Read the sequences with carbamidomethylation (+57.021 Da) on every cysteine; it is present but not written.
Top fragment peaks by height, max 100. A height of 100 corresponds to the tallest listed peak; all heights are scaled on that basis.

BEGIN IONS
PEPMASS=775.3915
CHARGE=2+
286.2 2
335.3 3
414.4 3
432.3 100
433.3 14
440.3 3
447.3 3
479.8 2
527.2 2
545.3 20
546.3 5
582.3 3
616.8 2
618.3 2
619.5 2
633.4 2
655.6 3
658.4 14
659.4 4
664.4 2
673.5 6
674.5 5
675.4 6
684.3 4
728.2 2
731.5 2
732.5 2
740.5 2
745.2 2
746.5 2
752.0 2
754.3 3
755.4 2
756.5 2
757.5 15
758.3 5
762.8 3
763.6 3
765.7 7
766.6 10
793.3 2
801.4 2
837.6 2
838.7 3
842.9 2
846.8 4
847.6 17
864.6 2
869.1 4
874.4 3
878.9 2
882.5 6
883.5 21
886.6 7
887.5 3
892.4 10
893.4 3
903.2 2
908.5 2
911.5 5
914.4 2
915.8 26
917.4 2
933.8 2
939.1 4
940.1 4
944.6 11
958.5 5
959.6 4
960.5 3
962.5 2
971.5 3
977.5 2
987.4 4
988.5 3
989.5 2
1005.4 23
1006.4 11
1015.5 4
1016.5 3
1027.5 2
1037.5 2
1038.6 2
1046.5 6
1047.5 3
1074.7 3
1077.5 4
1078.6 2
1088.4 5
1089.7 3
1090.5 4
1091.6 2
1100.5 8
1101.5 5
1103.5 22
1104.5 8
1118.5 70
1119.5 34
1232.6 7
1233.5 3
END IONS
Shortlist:
  FGLEGCEVLIPGMK, 0.99
Molecular formula: C69H112N16O20S2
Error: +0.3 ppm
Backbone bonds with an ion: 8 of 13
Neutral mass: 1548.768 Da
Order not fixed by the main ion series: F1-L3, P11-K14
Peaks accounted for: [(432.3, "y4"), (433.3, "y4 iso1"), (447.3, "b4"), (527.2, "y5-H2O"), (545.3, "y5"), (546.3, "y5 iso1"), (658.4, "y6"), (659.4, "y6 iso1"), (740.5, "y7-NH3"), (757.5, "y7"), (758.3, "y7 iso1"), (766.6, "parent-H2O²⁺"), (793.3, "b7"), (874.4, "b8-H2O"), (886.6, "y8"), (887.5, "y8 iso1"), (892.4, "b8"), (893.4, "b8 iso1"), (987.4, "b9-H2O"), (988.5, "b9-H2O iso1"), (1005.4, "b9"), (1006.4, "b9 iso1"), (1046.5, "y9"), (1047.5, "y9 iso1"), (1100.5, "b10-H2O"), (1101.5, "b10-H2O iso1"), (1103.5, "y10"), (1104.5, "y10 iso1"), (1118.5, "b10"), (1119.5, "b10 iso1"), (1232.6, "y11"), (1233.5, "y11 iso1")]

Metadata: The specimen is from Magallana gigas. Sample details: material: gill mitochondria; extract: phosphoprotein-enriched mitochondrial proteins. The proteins had been digested by trypsin. Low-resolution MS/MS; allow 0.5 m/z on fragment masses.